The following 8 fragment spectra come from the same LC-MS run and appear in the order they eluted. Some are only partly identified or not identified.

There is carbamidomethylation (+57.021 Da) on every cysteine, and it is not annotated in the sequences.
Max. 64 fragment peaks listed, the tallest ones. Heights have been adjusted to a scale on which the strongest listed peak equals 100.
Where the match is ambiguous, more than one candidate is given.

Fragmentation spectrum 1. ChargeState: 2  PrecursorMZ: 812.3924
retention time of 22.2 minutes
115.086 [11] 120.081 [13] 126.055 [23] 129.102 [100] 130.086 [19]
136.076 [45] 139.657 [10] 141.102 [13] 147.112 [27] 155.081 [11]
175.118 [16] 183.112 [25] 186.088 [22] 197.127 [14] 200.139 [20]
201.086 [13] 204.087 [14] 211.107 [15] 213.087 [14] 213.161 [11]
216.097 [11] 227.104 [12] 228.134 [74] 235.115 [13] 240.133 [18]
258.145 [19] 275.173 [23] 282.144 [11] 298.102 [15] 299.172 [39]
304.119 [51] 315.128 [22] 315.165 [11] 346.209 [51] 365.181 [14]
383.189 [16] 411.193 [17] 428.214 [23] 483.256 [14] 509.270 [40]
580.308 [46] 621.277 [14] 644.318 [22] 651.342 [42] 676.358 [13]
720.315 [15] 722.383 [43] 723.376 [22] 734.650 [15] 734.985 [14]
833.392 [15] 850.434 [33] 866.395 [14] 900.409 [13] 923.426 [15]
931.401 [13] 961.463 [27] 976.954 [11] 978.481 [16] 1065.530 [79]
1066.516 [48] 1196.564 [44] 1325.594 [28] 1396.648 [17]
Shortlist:
* LNAEMSQQAAAYAQK (99%)
Modified residues: none | Calculated mass: 1622.7723 Da | Intensity explained: 62% | Stretches of unproven order: L1-N2
Ions assigned: 147.112 (y1); 275.173 (y2); 346.209 (y3); 509.270 (y4); 580.308 (y5); 651.342 (y6); 722.383 (y7); 850.434 (y8); 978.481 (y9); 1065.530 (y10); 1196.564 (y11); 1325.594 (y12); 1396.648 (y13); 228.134 (b2); 299.172 (b3); 428.214 (b4); 129.102 (y1-H2O); 130.086 (y1-NH3); 258.145 (y2-NH3); 961.463 (y9-NH3); 211.107 (b2-NH3); 282.144 (b3-NH3); 411.193 (b4-NH3); 200.139 (a2); 186.088 (NA internal); 201.086 (AE internal); 216.097 (SQ internal); 315.128 (NAE internal); 136.076 (immonium Y)

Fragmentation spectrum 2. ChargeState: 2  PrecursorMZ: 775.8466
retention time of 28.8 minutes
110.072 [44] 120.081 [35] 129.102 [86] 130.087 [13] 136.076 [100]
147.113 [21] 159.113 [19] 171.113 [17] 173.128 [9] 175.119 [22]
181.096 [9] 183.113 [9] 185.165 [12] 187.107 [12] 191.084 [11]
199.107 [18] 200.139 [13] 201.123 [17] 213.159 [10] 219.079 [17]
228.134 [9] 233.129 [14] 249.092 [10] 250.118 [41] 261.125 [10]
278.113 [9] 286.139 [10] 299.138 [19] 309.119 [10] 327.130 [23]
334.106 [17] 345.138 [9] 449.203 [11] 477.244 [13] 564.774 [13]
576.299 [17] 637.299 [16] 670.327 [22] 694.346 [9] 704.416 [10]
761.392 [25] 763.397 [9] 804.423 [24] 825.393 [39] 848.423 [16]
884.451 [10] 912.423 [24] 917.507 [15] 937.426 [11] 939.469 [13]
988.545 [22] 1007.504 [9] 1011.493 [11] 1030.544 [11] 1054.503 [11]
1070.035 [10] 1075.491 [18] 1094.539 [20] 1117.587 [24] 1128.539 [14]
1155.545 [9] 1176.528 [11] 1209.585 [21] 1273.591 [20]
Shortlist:
* NYPTYSPFATM(ox)SR (90%)
Modified residues: oxidation on M11 | Calculated mass: 1549.6871 Da | Intensity explained: 35% | Stretches of unproven order: N1-Y2, P7-S12
Ions assigned: 175.119 (y1); 825.393 (y7); 912.423 (y8); 1075.491 (y9); 1176.528 (y10); 1273.591 (y11); 637.299 (y11^2); 278.113 (b2); 761.392 (y7-CH4SO); 848.423 (y8-CH4SO); 1011.493 (y9-CH4SO); 1209.585 (y11-CH4SO); 250.118 (a2); 449.203 (PTYS internal); 120.081 (immonium F); 136.076 (immonium Y)
Apparently also in the isolation window: M(ox)ADVEAIEVVGGSTR/2 at m/z 775.38, with 219.079 (b2); 334.106 (b3); 477.244 (y5); 804.423 (y8); 917.507 (y9); 988.545 (y10); 1117.587 (y11)

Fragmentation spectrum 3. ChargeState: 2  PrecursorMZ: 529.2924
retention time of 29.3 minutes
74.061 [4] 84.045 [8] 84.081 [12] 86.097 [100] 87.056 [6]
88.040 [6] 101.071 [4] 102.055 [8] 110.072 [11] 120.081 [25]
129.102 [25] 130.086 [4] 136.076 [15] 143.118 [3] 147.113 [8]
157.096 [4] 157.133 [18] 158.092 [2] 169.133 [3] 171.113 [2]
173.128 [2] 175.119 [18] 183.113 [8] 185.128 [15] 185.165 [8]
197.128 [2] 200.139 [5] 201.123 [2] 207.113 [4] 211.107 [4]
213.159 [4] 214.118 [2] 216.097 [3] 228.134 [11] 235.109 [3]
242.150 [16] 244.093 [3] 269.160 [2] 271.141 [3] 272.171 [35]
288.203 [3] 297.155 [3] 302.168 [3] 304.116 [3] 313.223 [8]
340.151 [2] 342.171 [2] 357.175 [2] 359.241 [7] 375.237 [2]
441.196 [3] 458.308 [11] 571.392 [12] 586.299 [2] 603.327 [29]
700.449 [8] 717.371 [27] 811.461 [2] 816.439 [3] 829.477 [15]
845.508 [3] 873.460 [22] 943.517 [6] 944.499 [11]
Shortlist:
* LAGVNPMSLR (99%)
Modified residues: none | Calculated mass: 1056.5750 Da | Intensity explained: 53% | Stretches of unproven order: P6-M7
Ions assigned: 175.119 (y1); 288.203 (y2); 375.237 (y3); 603.327 (y5); 302.168 (y5^2); 717.371 (y6); 816.439 (y7); 873.460 (y8); 944.499 (y9); 185.128 (b2); 242.150 (b3); 158.092 (y1-NH3); 586.299 (y5-NH3); 157.133 (a2); 129.102 (GV-CO internal); 157.096 (GV internal); 173.128 (SL-CO internal); 183.113 (SL-H2O internal); 201.123 (SL internal); 214.118 (VN internal); 271.141 (GVN internal); 86.097 (immonium L/I); 87.056 (immonium N)
Apparently also in the isolation window: LNEELVAIR/2 at m/z 528.81, with 228.134 (b2); 357.175 (b3); 359.241 (y3); 458.308 (y4); 571.392 (y5); 829.477 (y7); 943.517 (y8)

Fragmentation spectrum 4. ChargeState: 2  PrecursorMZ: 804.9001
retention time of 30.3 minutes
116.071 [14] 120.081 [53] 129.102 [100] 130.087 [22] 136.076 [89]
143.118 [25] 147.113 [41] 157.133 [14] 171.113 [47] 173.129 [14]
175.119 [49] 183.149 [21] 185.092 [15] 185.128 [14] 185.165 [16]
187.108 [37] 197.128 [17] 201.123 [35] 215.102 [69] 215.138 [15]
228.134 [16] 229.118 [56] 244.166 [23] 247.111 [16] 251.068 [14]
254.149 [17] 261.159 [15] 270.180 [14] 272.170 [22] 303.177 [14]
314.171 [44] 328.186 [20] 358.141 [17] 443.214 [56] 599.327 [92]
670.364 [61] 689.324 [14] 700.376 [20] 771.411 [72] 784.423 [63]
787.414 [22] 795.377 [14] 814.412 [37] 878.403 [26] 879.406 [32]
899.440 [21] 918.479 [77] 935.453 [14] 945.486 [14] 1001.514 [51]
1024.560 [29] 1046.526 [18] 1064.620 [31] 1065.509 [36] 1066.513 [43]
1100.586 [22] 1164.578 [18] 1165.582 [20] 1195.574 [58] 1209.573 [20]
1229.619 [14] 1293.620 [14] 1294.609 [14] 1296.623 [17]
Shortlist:
* ALQTPYSSDQFVPR (85%)
Modified residues: none | Calculated mass: 1607.7944 Da | Intensity explained: 16% | Stretches of unproven order: A1-L2, P5-Y6, S7-V12
Ions assigned: 175.119 (y1); 272.170 (y2); 935.453 (y8); 1195.574 (y10); 1296.623 (y11); 185.128 (b2); 157.133 (a2); 120.081 (immonium F); 136.076 (immonium Y)
Apparently also in the isolation window: VAVEYFDPSPEVQK/2 at m/z 804.40, with 147.113 (y1); 171.113 (b2); 270.180 (b3); 784.423 (y7); 899.440 (y8); 1209.573 (y10)

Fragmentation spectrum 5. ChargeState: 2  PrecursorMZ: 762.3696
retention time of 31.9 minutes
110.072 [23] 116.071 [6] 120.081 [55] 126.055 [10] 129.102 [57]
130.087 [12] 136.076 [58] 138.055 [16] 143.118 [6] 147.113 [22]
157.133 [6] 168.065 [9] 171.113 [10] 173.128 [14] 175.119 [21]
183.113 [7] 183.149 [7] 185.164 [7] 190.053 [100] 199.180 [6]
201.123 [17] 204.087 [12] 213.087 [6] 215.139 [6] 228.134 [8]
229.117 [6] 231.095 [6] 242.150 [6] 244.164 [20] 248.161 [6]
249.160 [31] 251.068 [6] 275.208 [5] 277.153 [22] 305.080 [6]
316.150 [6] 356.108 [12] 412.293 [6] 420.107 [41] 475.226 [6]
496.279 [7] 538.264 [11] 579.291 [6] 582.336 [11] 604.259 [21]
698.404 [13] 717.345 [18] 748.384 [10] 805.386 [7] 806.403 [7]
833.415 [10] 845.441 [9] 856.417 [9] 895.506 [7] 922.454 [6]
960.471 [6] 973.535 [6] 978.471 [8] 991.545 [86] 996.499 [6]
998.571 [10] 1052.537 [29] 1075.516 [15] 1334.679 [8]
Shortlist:
* (ac)-M(ox)DDIPTFEEIKK (99%)
Modified residues: acetylation on the N-terminus and oxidation on M1 | Calculated mass: 1522.7225 Da | Intensity explained: 45% | Stretches of unproven order: P5-I10
Ions assigned: 147.113 (y1); 275.208 (y2); 991.545 (y8); 496.279 (y8^2); 1334.679 (y11); 190.053 (b1); 305.080 (b2); 420.107 (b3); 129.102 (y1-H2O); 130.087 (y1-NH3); 973.535 (y8-H2O); 356.108 (b3-CH4SO); 604.259 (PTFEE internal); 717.345 (PTFEEI internal); 120.081 (immonium F)

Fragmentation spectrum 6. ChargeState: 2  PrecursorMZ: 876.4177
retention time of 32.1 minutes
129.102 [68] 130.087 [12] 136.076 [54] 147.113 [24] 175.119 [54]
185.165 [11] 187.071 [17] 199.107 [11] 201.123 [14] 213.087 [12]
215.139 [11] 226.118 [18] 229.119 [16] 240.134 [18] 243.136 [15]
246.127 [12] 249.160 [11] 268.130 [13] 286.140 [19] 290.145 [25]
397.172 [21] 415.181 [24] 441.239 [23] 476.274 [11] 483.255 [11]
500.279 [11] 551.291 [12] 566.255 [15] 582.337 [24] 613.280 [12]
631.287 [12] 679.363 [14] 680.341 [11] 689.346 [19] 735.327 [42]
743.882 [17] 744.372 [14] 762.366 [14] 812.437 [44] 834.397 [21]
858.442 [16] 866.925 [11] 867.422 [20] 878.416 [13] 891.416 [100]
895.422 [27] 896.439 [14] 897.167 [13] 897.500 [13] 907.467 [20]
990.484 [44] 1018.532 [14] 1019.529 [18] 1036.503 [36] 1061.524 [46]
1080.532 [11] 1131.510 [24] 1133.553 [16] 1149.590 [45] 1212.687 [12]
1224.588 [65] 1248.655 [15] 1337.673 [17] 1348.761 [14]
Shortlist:
* EGVEIYAVGVGSSVDDR (90%)
Modified residues: none | Calculated mass: 1750.8374 Da | Intensity explained: 46% | Stretches of unproven order: E1-G2, G11-D15
Ions assigned: 175.119 (y1); 290.145 (y2); 735.327 (y7); 834.397 (y8); 891.416 (y9); 990.484 (y10); 1061.524 (y11); 1224.588 (y12); 1337.673 (y13); 187.071 (b2); 286.140 (b3); 415.181 (b4); 762.366 (b7); 268.130 (b3-H2O); 397.172 (b4-H2O); 867.422 (precursor-H2O^2); 201.123 (VE-CO internal); 215.139 (EI-CO internal); 229.119 (VE internal); 243.136 (EI internal); 136.076 (immonium Y)

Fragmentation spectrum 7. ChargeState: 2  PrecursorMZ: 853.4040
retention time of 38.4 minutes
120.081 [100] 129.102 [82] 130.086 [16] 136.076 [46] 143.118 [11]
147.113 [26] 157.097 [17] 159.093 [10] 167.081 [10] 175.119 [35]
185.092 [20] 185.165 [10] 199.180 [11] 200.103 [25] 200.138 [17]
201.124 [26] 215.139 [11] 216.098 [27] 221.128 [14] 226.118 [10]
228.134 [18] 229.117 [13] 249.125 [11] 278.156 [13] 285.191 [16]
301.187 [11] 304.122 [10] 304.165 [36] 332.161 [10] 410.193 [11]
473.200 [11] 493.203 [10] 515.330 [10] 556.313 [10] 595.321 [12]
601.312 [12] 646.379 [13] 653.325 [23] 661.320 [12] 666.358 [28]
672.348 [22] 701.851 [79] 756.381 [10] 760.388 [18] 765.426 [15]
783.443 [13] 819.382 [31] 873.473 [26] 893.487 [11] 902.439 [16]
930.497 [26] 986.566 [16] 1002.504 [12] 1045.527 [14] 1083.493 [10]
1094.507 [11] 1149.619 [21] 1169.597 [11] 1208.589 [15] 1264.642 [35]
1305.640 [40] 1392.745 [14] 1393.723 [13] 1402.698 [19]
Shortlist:
* TFQFVEDIEYGTEK (55%)
Ions assigned: 147.113 (y1); 1083.493 (y9); 249.125 (b2); 129.102 (y1-H2O); 130.086 (y1-NH3); 221.128 (a2); 120.081 (immonium F); 136.076 (immonium Y)

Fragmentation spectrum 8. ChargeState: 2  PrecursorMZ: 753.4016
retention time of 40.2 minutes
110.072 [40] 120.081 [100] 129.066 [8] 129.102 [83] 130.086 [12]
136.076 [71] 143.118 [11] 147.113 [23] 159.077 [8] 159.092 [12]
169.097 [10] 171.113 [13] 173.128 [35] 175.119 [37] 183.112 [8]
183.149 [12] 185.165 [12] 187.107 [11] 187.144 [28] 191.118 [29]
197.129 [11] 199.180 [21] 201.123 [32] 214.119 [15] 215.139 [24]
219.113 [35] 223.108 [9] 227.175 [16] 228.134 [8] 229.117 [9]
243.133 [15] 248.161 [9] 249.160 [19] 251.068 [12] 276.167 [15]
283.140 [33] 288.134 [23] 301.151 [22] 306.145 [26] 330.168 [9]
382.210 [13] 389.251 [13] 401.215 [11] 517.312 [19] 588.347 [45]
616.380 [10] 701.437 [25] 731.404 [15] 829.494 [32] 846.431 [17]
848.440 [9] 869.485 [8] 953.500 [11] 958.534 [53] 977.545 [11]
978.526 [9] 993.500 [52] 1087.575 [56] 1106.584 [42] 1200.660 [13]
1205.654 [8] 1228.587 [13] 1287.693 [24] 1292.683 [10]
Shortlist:
* FASLEEQLAQITR (99%)
Modified residues: none | Calculated mass: 1504.7886 Da | Intensity explained: 39% | Stretches of unproven order: F1-A2
Ions assigned: 175.119 (y1); 276.167 (y2); 389.251 (y3); 517.312 (y4); 588.347 (y5); 701.437 (y6); 829.494 (y7); 958.534 (y8); 1087.575 (y9); 1200.660 (y10); 1287.693 (y11); 219.113 (b2); 306.145 (b3); 288.134 (b3-H2O); 401.215 (b4-H2O); 191.118 (a2); 330.168 (SLE internal); 120.081 (immonium F)

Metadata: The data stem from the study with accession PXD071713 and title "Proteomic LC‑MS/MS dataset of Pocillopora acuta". In terms of species, the sample is from Pocillopora acuta. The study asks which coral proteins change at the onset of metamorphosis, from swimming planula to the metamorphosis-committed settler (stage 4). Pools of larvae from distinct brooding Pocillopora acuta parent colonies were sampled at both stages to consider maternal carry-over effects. The sample: material: whole larvae (pool of 10); time: stage 4 settler. enzyme=trypsin. Spectra from Q Exactive HF, fragmentation method HCD.